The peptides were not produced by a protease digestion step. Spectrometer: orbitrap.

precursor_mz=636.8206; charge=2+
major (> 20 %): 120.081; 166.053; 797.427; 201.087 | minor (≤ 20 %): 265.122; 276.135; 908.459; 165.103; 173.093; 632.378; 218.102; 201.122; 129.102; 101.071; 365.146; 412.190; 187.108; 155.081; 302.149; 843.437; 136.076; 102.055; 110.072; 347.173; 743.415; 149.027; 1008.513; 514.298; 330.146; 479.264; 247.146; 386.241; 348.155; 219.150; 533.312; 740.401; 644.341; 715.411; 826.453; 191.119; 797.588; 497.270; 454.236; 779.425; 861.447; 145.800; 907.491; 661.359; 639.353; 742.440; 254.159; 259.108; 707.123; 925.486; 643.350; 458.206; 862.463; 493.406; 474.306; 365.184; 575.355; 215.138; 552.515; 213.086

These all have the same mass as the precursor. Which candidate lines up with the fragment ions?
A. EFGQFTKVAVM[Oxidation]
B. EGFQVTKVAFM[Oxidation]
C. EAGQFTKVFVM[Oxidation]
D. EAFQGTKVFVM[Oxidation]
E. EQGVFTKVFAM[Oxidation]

EAFQGTKVFVM[Oxidation], option D. b and y ions that find a matching peak: 3 for A, 1 for B, 8 for C, 11 for D and 1 for E.

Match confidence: 0.99
Labelled peaks: 166.053 is y1, 265.122 is y2, 412.190 is y3, 639.353 is y5, 740.401 is y6, 797.427 is y7, 925.486 is y8, 201.087 is b2, 348.155 is b3, 861.447 is b8, 1008.513 is b9, 201.122 is y2-64, 575.355 is y5-64, 908.459 is y8-17, 454.236 is y8-18^2, 330.146 is b3-18, 458.206 is b4-18, 843.437 is b8-18, 102.055 is a1, 173.093 is a2, 219.150 is int(VF-28), 247.146 is int(VF), 276.135 is int(FQ), 347.173 is int(AFQ), 386.241 is int(GTKV), 474.306 is int(KVFV), 101.071 is imm. Q, 120.081 is imm. F